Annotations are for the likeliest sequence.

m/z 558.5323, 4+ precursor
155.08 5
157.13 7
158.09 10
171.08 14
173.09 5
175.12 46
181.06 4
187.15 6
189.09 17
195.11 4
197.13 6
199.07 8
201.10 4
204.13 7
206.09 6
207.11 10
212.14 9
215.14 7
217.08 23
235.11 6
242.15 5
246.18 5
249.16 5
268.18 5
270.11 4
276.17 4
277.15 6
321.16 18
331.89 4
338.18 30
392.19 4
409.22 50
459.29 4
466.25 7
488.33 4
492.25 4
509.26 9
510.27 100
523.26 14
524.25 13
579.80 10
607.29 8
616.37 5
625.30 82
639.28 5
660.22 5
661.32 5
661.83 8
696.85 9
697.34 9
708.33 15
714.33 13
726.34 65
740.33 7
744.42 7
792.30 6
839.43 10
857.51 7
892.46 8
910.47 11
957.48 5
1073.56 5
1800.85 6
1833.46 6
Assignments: internal-TA-H2O 155.08; y1-NH3 158.09; internal-TA 173.09; y1 175.12; internal-IT-CO 187.15; internal-TD-CO 189.09; internal-PP 195.11; internal-IT-H2O 197.13; internal-TD-H2O 199.07; internal-YA-CO 207.11; internal-IT 215.14; internal-TD 217.08; internal-YA 235.11; internal-IY-CO 249.16; b2-NH3 268.18; internal-IY 277.15; y2-NH3 321.16; y2 338.18; y3-NH3 392.19; y3 409.22; y4-H2O 492.25; y4 510.27; b8++ 523.26; b9++ 579.80; y5-H2O 607.29; y5 625.30; b10++ 661.32; b10++ isotope 661.83; b11++ 696.85; y6-H2O 708.33; b5 714.33; y6 726.34; y7 839.43; y8 910.47
Shortlist:
1. KRHEM[Dioxidation]PPHIYAITDTAYR (strong)
Bonds covered: 11 of 17
Measured neutral mass: 2230.100 Da

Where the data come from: The specimen is from Homo sapiens. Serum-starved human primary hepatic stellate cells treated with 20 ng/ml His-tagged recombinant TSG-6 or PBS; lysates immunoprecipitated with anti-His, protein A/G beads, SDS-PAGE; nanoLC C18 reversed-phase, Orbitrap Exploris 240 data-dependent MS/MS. Conditions of this sample: material: primary hepatic stellate cells; treatment: vehicle (PBS); time: 2 h; extract: anti-His tag co-immunoprecipitation. Proteins were proteolysed with trypsin. The method of fragmentation was HCD.